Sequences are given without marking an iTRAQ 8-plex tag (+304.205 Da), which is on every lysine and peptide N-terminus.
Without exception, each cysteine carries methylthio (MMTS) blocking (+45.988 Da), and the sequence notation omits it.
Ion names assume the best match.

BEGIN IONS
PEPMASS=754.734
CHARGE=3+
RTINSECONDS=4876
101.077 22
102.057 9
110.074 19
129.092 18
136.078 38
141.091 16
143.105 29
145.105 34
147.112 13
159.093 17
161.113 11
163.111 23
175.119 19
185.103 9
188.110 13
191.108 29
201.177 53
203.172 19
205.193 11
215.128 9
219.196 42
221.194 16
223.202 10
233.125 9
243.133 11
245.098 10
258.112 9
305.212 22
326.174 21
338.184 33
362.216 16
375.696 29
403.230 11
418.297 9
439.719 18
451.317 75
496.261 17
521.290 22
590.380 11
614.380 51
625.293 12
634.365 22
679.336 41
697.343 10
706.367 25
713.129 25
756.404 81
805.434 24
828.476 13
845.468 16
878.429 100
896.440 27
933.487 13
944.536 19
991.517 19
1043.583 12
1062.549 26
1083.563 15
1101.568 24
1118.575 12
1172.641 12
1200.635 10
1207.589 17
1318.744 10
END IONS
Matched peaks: y(1) at 451.317 | y(2) at 614.380 | y(4) at 828.476 | y(7) at 1101.568 | y(8) at 1200.635 | b(4) at 679.336 | b(6) at 878.429 | b(7) at 991.517 | b(8) at 1062.549 | y(7)-18 at 1083.563 | Y immonium at 136.078 | tag ion at 305.212
Proposed sequence: GN[Ammonia-loss]GYAQIAVGTDDVYK
Estimated confidence: 70%
Could also be: anything else (30%)

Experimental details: The study covers Lupinus albus and Lupinus mutabilis. The sample was digested using trypsin. MS instrument: Q Exactive.